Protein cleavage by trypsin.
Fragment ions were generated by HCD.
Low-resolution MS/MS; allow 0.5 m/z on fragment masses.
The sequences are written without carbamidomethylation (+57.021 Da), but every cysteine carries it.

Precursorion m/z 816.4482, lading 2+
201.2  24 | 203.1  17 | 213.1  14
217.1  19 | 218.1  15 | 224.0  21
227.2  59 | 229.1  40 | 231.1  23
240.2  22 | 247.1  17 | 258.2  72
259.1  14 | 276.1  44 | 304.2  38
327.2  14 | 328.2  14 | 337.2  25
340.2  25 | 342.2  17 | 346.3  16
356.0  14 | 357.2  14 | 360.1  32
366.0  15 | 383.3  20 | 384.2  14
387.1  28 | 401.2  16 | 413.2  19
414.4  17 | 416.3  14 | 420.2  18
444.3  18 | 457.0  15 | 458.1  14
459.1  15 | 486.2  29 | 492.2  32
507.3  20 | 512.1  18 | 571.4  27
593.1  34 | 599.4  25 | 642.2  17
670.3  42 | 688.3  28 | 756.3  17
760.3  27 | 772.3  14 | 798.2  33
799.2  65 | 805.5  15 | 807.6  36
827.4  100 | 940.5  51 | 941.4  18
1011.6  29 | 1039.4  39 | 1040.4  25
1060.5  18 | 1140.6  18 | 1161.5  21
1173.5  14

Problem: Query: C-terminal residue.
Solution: K = lysine.

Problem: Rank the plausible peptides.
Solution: ILREISDLVTSEEK
Match confidence: 99%

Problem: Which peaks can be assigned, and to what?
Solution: 227.2 [b2] | 276.1 [y2] | 383.3 [b3] | 387.1 [y3-H2O] | 492.2 [y4] | 512.1 [b4] | 593.1 [y5] | 805.5 [y7] | 807.6 [precursor-H2O++] | 827.4 [b7] | 940.5 [b8] | 941.4 [b8 M+1] | 1039.4 [b9] | 1040.4 [b9 M+1] | 1140.6 [b10]

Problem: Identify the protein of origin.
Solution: Septation ring formation regulator EzrA (ezrA, O34894), residues 122 to 135.

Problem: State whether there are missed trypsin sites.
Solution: 1 (after R3).

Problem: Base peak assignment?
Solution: m/z 827.4 is assigned as b7, that is, the first 7 residues (ILREISD), charge 1+.